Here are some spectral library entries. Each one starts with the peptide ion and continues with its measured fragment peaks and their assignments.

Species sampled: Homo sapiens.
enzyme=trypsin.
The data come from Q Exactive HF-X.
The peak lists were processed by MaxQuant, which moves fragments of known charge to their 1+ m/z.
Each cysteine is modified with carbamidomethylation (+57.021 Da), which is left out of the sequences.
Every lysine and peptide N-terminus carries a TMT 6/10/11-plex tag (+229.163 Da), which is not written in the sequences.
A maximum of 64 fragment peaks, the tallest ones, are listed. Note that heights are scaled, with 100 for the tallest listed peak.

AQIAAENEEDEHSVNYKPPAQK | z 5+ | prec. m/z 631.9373
102.05	2	Imm-E
110.07	3	Imm-H
175.12	5	?
201.09	1	?
213.78	1	?
230.17	10	intact tag
301.21	1	b1
359.21	1	?
376.28	3	y1
429.27	12	b2
430.29	1	?
473.33	1	?
490.30	1	?
504.33	1	y2
514.35	2	a3
541.35	1	?
542.35	10	b3
575.37	1	y3
610.84	1	?
613.39	9	b4
615.37	3	?
635.37	1	internal NYK
672.42	3	y4
684.42	3	b5
769.48	13	y5
773.43	2	?
813.47	1	b6
904.51	2	?
1106.59	8	?
1126.74	3	y6
1218.69	4	?
1244.71	1	?
1262.72	100	?
1263.65	4	?
1289.80	1	y7
1403.84	3	y8
1502.91	2	y9
1524.92	2	?
1589.94	6	y10
1727.00	3	y11
1856.04	1	y12
2343.20	1	y16
Posterior probability: 99%